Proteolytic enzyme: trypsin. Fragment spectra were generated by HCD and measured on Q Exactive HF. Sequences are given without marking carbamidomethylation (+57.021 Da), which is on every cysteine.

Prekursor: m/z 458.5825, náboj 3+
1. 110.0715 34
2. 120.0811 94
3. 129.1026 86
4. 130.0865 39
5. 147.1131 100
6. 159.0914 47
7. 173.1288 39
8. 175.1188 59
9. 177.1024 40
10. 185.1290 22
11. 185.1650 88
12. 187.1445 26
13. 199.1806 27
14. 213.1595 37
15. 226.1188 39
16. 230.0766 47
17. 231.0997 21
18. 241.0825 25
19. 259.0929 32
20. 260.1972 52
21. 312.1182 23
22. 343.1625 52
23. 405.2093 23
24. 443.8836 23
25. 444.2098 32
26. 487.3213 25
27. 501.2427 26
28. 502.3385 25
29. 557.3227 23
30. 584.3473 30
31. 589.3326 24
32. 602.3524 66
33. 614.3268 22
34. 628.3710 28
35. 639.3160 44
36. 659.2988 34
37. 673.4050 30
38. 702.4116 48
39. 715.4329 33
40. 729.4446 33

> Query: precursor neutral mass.
Computed: 1372.726 Da. Method: (m/z − 1.00728) × 3.

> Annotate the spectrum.
y1-H2O at 129.1026; y1-NH3 at 130.0865; y1 at 147.1131; y3^2+ at 187.1445; y2 at 260.1972; internal LDN at 343.1625; b8^2+ at 444.2098; y4 at 487.3213; y5-H2O at 584.3473; y5 at 602.3524; b6 at 659.2988; y6 at 715.4329

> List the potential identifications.
TNKGEELDNLIK
Chance of being right: 99%